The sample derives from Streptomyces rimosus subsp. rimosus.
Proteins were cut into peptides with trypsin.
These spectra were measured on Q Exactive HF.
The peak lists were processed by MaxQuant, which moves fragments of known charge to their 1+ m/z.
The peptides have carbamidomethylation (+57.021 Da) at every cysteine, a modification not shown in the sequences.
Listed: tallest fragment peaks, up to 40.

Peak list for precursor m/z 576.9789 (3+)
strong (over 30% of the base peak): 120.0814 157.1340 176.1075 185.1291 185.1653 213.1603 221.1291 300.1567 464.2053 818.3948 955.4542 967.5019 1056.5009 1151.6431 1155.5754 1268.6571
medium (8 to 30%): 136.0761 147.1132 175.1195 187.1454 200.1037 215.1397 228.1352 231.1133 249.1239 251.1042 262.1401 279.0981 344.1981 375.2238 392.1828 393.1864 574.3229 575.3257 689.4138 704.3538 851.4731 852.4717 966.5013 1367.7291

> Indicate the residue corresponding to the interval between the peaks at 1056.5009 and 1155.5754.
They sit 99.0745 apart, and that matches valine (V) (residue mass 99.0684).

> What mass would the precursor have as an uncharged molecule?
The neutral mass is 1727.915 Da, from (m/z − 1.00728) × 3.

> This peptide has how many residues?
It contains 15 residues.

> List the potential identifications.
FTIVIVTHNMQQAAR
Est. probability: 99%

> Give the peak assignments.
Imm-F	120.0814
y1	175.1195
int. IV-CO	185.1653
int. TI-CO	187.1454
int. QA	200.1037
int. IV	213.1603
int. TI	215.1397
a2	221.1291
b2-H2O	231.1133
b2	249.1239
b3-H2O	344.1981
y6	704.3538
y7	818.3948
y8	955.4542
y9	1056.5009
y10	1155.5754
y11	1268.6571
y12	1367.7291

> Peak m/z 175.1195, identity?
The signal at m/z 175.1195 is annotated y1: the last residue (R), charge 1+.